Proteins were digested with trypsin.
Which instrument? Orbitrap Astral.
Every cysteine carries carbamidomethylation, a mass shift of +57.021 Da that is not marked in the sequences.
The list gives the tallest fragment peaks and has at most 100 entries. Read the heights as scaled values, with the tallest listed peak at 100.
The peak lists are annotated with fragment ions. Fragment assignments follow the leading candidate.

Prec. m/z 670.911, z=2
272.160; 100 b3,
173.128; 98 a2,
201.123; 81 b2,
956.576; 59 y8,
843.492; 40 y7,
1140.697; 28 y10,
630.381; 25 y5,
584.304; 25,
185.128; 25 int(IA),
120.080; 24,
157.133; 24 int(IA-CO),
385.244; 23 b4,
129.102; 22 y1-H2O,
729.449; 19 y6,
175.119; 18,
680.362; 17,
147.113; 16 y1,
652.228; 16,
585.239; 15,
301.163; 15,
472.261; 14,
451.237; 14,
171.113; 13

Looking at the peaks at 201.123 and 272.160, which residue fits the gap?
For a gap of 71.037, the match is alanine (A), with residue mass 71.037.

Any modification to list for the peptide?
Negative.

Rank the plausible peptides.
SIAILNVQEILK [99%]

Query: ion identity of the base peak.
m/z 272.160 = b3; the first 3 residues (SIA), charge 1+.

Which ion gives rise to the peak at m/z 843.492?
m/z 843.492 is due to y7, that is, the last 7 residues (NVQEILK), charge 1+.

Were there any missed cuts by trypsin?
Zero missed sites.